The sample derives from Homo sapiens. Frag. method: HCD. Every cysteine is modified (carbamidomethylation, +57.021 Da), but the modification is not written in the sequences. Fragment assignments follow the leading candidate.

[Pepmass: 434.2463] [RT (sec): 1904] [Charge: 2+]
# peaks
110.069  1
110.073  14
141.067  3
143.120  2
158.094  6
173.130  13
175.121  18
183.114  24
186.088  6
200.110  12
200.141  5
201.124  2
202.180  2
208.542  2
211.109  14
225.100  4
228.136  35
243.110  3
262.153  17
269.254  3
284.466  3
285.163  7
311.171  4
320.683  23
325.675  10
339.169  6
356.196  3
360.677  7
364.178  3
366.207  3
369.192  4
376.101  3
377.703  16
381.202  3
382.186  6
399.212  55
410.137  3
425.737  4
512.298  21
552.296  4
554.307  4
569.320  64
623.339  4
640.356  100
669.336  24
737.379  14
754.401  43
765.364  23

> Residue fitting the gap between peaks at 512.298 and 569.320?
The gap amounts to 57.022; the matching residue is glycine (G) at residue mass 57.021.

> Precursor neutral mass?
The value is 866.478 Da, the product of (m/z − 1.00728) and 2.

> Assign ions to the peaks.
110.07 -> immonium H | 158.09 -> y(1)-NH3 | 175.12 -> y(1) | 186.09 -> internal NA | 200.14 -> a(2) | 211.11 -> b(2)-NH3 | 225.10 -> internal HS | 228.14 -> b(2) | 243.11 -> internal NAG | 262.15 -> y(2) | 285.16 -> y(5)^2 | 320.68 -> y(6)^2 | 339.17 -> b(4)-NH3 | 356.20 -> b(4) | 369.19 -> y(7)-NH3^2 | 377.70 -> y(7)^2 | 381.20 -> y(3)-H2O | 382.19 -> y(3)-NH3 | 399.21 -> y(3) | 425.74 -> precursor-NH3^2 | 512.30 -> y(4) | 552.30 -> y(5)-NH3 | 569.32 -> y(5) | 640.36 -> y(6) | 737.38 -> y(7)-NH3 | 754.40 -> y(7)

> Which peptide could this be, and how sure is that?
LNAGIHSR (0.99)

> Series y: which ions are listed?
y1, y2, y3, y4, y5, y6 and y7.